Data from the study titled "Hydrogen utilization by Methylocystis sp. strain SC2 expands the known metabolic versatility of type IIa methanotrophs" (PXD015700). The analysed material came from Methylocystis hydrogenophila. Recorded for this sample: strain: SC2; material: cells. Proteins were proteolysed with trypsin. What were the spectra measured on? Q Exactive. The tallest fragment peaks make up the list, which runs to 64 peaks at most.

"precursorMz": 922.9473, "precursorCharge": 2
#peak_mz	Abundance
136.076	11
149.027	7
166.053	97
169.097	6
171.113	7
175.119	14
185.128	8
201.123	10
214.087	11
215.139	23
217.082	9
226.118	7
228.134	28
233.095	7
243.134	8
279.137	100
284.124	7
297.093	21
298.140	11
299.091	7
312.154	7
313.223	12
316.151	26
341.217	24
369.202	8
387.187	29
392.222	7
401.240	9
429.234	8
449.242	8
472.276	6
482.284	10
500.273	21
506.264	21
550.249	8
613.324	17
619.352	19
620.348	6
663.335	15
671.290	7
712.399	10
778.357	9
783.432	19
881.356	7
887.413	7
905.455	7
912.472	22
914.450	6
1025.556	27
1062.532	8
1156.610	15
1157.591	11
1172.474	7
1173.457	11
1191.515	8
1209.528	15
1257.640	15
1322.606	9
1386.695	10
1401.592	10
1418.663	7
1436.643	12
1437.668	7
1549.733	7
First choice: ELSEETMLEAVMLGHR
Assignment confidence: 0.99
PTMs: none; Elemental formula: C77H129N21O27S2; Bond coverage: 12 of 15; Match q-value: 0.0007; Precursor neutral mass: 1843.880 Da; Residues the ladder does not order: E1-L2, S3-E4, G14-H15
Peak identities: y1 at 175.119; y3 at 369.202; y4 at 482.284; y5 at 613.324; y6 at 712.399; y7 at 783.432; y8 at 912.472; y9 at 1025.556; y10 at 1156.610; y11 at 1257.640; y12 at 1386.695; b2 at 243.134; b3-H2O at 312.154; b6-H2O at 671.290; a2 at 215.139; p-NH3(2+) at 914.450